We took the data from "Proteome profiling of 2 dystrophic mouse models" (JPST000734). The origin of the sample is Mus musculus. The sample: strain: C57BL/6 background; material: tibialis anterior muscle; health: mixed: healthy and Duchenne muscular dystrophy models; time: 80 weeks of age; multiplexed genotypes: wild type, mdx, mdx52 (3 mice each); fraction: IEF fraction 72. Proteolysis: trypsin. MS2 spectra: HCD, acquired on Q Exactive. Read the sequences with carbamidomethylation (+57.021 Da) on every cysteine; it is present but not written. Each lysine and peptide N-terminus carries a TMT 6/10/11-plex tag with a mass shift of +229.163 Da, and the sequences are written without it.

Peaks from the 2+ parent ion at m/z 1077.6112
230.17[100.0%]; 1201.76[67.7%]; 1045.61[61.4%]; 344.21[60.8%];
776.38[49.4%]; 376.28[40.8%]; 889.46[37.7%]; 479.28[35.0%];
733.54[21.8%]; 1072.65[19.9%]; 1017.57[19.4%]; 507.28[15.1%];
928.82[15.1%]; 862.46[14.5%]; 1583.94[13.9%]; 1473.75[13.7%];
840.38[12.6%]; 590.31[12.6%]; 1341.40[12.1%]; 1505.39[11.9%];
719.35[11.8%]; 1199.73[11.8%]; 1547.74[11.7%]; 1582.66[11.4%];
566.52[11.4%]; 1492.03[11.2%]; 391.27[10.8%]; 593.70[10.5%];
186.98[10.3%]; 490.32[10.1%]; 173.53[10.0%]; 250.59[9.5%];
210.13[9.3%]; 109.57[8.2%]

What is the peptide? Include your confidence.
NYM(+15.99)EGLPELEKK
Posterior probability: 0.99

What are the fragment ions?
230.17: cleaved tag
1201.76: y6
1045.61: precursor-CH4SO++
344.21: b1
776.38: b5-CH4SO
376.28: y1
889.46: b6-CH4SO
479.28: a2
733.54: y2
507.28: b2
1583.94: y10-CH4SO
840.38: b5
590.31: b3-CH4SO

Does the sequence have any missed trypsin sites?
Uncut after K11; total 1.

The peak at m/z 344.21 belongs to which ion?
m/z 344.21 is labelled b1, which refers to the first residue (N), charge 1+.

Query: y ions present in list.
y1, y2 and y6.